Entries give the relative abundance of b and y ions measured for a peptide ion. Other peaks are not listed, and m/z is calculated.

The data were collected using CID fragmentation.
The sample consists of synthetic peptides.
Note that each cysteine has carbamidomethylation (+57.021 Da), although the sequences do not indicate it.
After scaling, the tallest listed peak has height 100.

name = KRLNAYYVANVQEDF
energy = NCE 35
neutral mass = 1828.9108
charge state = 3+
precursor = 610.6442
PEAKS
[281.113, 6%] y2
[373.719, 2%] b6 2+
[410.156, 5%] y3
[455.251, 6%] b7 2+
[504.785, 9%] b8 2+
[538.214, 5%] y4
[540.303, 5%] b9 2+
[583.367, 1%] b5
[597.325, 6%] b10 2+
[637.283, 2%] y5
[646.859, 23%] b11 2+
[710.888, 43%] b12 2+
[751.326, 3%] y6
[775.410, 46%] b13 2+
[822.363, 4%] y7
[832.923, 100%] b14 2+
[921.431, 2%] y8

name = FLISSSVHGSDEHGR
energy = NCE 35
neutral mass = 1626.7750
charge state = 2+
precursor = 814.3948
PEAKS
[232.140, 1%] y2
[261.160, 6%] b2
[369.199, 17%] y3
[374.244, 3%] b3
[447.694, 6%] y8 2+
[461.276, 5%] b4
[497.228, 2%] y9 2+
[498.242, 32%] y4
[508.264, 1%] b10 2+
[540.745, 5%] y10 2+
[565.777, 2%] b11 2+
[584.260, 8%] y11 2+
[613.269, 6%] y5
[627.777, 22%] y12 2+
[630.299, 1%] b12 2+
[635.340, 3%] b6
[684.319, 44%] y13 2+
[698.828, 7%] b13 2+
[700.301, 15%] y6
[727.339, 2%] b14 2+
[734.408, 4%] b7
[740.861, 8%] y14 2+
[757.322, 79%] y7
[871.467, 29%] b8
[894.381, 100%] y8
[928.489, 6%] b9
[993.450, 21%] y9
[1015.521, 5%] b10
[1080.482, 20%] y10
[1130.548, 25%] b11
[1167.514, 16%] y11
[1254.546, 21%] y12
[1259.590, 12%] b12
[1367.630, 6%] y13
[1396.649, 5%] b13
[1453.671, 3%] b14

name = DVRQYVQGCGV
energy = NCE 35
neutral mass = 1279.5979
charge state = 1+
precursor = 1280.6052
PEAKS
[889.453, 2%] b7
[946.474, 1%] b8
[1066.510, 13%] y9
[1106.505, 1%] b9
[1163.526, 2%] b10
[1165.578, 100%] y10

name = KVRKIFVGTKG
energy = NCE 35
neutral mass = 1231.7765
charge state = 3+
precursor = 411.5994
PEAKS
[204.134, 9%] y2
[231.140, 5%] y5 2+
[256.687, 7%] b4 2+
[304.674, 56%] y6 2+
[305.182, 19%] y3
[313.229, 21%] b5 2+
[361.216, 7%] y7 2+
[362.203, 95%] y4
[384.272, 12%] b3
[386.763, 100%] b6 2+
[425.263, 5%] y8 2+
[436.297, 40%] b7 2+
[461.272, 65%] y5
[464.808, 12%] b8 2+
[503.314, 23%] y9 2+
[512.367, 16%] b4
[515.332, 70%] b9 2+
[552.848, 60%] y10 2+
[579.380, 16%] b10 2+
[608.340, 53%] y6
[625.451, 12%] b5
[721.424, 5%] y7

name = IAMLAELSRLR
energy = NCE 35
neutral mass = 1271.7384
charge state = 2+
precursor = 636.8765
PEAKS
[185.128, 9%] b2
[288.203, 28%] y2
[316.169, 56%] b3
[322.714, 19%] y5 2+
[387.235, 31%] y6 2+
[422.754, 16%] y7 2+
[429.253, 12%] b4
[444.304, 19%] y3
[479.296, 47%] y8 2+
[493.279, 16%] b9 2+
[500.290, 28%] b5
[531.336, 38%] y4
[544.816, 100%] y9 2+
[549.821, 28%] b10 2+
[580.334, 72%] y10 2+
[629.333, 12%] b6
[644.420, 38%] y5
[742.417, 12%] b7
[773.463, 41%] y6
[829.449, 12%] b8
[844.500, 62%] y7
[957.584, 22%] y8
[985.550, 66%] b9
[1088.625, 6%] y9
[1098.634, 81%] b10

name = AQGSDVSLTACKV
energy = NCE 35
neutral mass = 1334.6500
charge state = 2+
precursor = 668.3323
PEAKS
[200.103, 7%] b2
[246.181, 11%] y2
[257.124, 4%] b3
[344.156, 3%] b4
[389.710, 2%] y7 2+
[406.212, 21%] y3
[439.244, 1%] y8 2+
[459.183, 13%] b5
[477.249, 32%] y4
[496.758, 4%] y9 2+
[540.274, 10%] y10 2+
[558.252, 29%] b6
[568.784, 16%] y11 2+
[578.297, 51%] y5
[609.793, 35%] b12 2+
[632.814, 14%] y12 2+
[645.284, 20%] b7
[691.381, 18%] y6
[758.368, 21%] b8
[778.413, 77%] y7
[859.416, 18%] b9
[877.481, 27%] y8
[930.453, 12%] b10
[992.508, 15%] y9
[1079.540, 13%] y10
[1090.483, 20%] b11
[1136.562, 100%] y11

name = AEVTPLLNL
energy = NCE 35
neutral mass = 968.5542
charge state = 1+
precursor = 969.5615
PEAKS
[359.229, 2%] y3
[401.203, 2%] b4
[569.366, 100%] y5
[611.340, 10%] b6
[670.413, 18%] y6
[724.424, 48%] b7
[769.482, 6%] y7
[838.467, 23%] b8

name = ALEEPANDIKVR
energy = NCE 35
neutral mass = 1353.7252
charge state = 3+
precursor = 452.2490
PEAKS
[185.128, 11%] b2
[314.171, 3%] b3
[408.240, 1%] y7 2+
[443.214, 6%] b4
[456.767, 2%] y8 2+
[521.288, 17%] y9 2+
[585.809, 100%] y10 2+

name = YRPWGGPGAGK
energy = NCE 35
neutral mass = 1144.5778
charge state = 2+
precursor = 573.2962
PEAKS
[204.134, 8%] y2
[275.171, 4%] y3
[320.172, 34%] b2
[332.193, 2%] y4
[413.714, 7%] y9 2+
[429.246, 13%] y5
[436.214, 5%] b8 2+
[471.733, 8%] b9 2+
[486.267, 9%] y6
[491.764, 9%] y10 2+
[500.243, 4%] b10 2+
[543.289, 20%] y7
[603.304, 12%] b4
[660.325, 11%] b5
[717.347, 22%] b6
[729.368, 4%] y8
[814.399, 3%] b7
[826.421, 100%] y9
[871.421, 13%] b8
[942.458, 41%] b9
[999.480, 24%] b10

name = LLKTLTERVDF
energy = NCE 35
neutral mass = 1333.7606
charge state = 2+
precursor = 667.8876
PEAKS
[227.175, 2%] b2
[355.270, 3%] b3
[380.182, 2%] y3
[440.232, 2%] y7 2+
[456.318, 14%] b4
[478.300, 9%] b8 2+
[527.835, 35%] b9 2+
[536.283, 19%] y4
[554.803, 100%] y9 2+
[569.402, 13%] b5
[585.348, 96%] b10 2+
[611.346, 17%] y10 2+
[766.373, 43%] y6
[799.492, 9%] b7
[879.457, 46%] y7
[955.594, 6%] b8
[980.505, 72%] y8
[1054.662, 4%] b9
[1108.600, 12%] y9
[1169.689, 2%] b10

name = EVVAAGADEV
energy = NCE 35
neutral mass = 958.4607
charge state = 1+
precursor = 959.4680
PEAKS
[470.261, 4%] b5
[490.214, 4%] y5
[527.282, 3%] b6
[561.251, 24%] y6
[598.320, 22%] b7
[632.289, 24%] y7
[713.346, 20%] b8
[731.357, 13%] y8
[830.425, 2%] y9
[842.389, 100%] b9